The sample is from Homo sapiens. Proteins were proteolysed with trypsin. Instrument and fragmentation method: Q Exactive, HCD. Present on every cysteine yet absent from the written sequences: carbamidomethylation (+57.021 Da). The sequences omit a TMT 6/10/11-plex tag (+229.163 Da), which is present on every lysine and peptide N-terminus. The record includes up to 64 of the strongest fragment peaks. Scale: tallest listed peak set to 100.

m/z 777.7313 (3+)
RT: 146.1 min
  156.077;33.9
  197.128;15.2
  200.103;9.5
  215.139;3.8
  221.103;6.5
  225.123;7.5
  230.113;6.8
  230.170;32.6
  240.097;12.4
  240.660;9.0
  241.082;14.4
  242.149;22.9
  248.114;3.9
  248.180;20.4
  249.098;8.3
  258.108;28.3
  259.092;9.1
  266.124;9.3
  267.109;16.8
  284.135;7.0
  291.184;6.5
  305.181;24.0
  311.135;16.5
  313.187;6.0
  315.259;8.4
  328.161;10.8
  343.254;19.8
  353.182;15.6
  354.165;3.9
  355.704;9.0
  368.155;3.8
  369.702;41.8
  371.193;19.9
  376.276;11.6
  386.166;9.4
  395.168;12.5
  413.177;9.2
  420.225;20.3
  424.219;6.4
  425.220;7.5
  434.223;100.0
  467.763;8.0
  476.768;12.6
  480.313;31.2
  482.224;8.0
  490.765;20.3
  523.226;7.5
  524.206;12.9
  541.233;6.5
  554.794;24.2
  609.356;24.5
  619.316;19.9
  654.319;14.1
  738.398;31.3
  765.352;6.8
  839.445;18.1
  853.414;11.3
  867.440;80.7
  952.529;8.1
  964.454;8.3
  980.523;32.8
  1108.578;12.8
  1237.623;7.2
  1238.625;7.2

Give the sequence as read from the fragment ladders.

The precursor m/z of 777.7313 at charge 3+ translates to a neutral mass of 2330.172 Da.

Stepping through the y ions from the C-terminus, beginning from water plus a proton (19.018):
y1 156.077: +137.059 = H
y2 284.135: +128.058 = Q
y3 413.177: +129.042 = E
y4 541.233: +128.056 = Q
y5 654.319: +113.086 = L/I
y7 853.414: +199.095 = a gap that may be A + Q (this step gives no order)
The gap from the last y ion to the whole peptide (MH+) is 1477.77, which corresponds to a stretch of undetermined residues

Beginning at a proton (1.007), read the b ions from the N-terminus:
b1 343.254: +342.247 = L/I with the terminal +229.16
b2 480.313: +137.059 = H
b3 609.356: +129.043 = E
b4 738.398: +129.042 = E
b5 867.440: +129.042 = E
b6 980.523: +113.083 = L/I
b7 1108.578: +128.055 = Q
b8 1237.623: +129.045 = E

The complement of y 853.414 lies 241.15 from b 1237.623: a gap that may be L/I + Q (this step gives no order)

Together the steps give LHEEELQE[gap 241.15][gap 199.095]LQEQH, with each open stretch written as its mass. L is written for L/I.

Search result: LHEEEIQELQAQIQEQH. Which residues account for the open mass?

The gap of 241.15 is LQ, calculated 241.143.
The gap of 199.095 is AQ, calculated 199.096.
Peptide mass: 2330.171 Da (calculated).

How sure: 99%
Peaks accounted for: 156.077 -> y1, 200.103 -> internal-QA, 230.113 -> internal-QE-CO, 230.170 -> tag ion, 240.097 -> internal-QE-H2O, 240.660 -> b2^2, 241.082 -> internal-EE-H2O, 242.149 -> internal-IQ, 258.108 -> internal-QE, 259.092 -> internal-EE, 266.124 -> y2-H2O, 267.109 -> y2-NH3, 284.135 -> y2, 305.181 -> b3^2, 313.187 -> internal-LQA, 315.259 -> a1, 328.161 -> internal-QAQ, 343.254 -> b1, 353.182 -> internal-EIQ-H2O, 368.155 -> internal-QEQ-H2O, 369.702 -> b4^2, 371.193 -> internal-EIQ, 386.166 -> internal-QEQ, 395.168 -> y3-H2O, 413.177 -> y3, 425.220 -> b5-H2O^2, 434.223 -> b5^2, 480.313 -> b2, 490.765 -> b6^2, 523.226 -> y4-H2O, 524.206 -> y4-NH3, 541.233 -> y4, 554.794 -> b7^2, 609.356 -> b3, 619.316 -> b8^2, 654.319 -> y5, 738.398 -> b4, 765.352 -> y6-NH3, 839.445 -> a5, 853.414 -> y7, 867.440 -> b5, 952.529 -> a6, 964.454 -> y8-NH3, 980.523 -> b6, 1108.578 -> b7, 1237.623 -> b8, 1238.625 -> b8 M+1